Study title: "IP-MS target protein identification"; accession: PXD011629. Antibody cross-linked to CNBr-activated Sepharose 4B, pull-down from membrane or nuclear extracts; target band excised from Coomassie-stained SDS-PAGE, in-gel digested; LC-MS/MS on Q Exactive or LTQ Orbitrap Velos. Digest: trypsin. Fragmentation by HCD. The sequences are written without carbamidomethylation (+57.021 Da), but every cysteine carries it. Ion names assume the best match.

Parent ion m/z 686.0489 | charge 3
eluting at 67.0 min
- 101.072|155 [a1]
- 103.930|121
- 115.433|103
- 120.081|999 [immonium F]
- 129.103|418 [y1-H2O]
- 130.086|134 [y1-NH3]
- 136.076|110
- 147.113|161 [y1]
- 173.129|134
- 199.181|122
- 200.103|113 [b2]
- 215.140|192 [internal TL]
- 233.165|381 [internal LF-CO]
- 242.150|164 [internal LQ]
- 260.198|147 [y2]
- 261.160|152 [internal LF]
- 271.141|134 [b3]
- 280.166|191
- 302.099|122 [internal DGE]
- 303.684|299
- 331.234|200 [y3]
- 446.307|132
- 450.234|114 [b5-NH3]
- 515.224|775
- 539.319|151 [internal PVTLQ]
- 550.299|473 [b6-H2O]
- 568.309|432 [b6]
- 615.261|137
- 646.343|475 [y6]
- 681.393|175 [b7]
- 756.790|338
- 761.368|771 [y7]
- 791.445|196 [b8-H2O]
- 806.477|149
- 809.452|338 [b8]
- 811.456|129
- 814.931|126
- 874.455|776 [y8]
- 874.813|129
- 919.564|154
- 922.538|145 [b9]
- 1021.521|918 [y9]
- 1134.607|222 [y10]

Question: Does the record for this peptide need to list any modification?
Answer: Nope.

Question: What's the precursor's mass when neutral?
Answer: Evaluating 3 × (m/z − 1.00728) gives 2055.125 Da.

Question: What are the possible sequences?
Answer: QAAPVTLQLLFLDGEEALK, firm

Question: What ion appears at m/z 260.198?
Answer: That peak, m/z 260.198, is y2: the last 2 residues (LK), charge 1+.

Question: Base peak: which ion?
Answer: The peak at m/z 120.081 is immonium F: the immonium ion of phenylalanine.

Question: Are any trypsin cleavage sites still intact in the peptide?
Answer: Zero missed sites.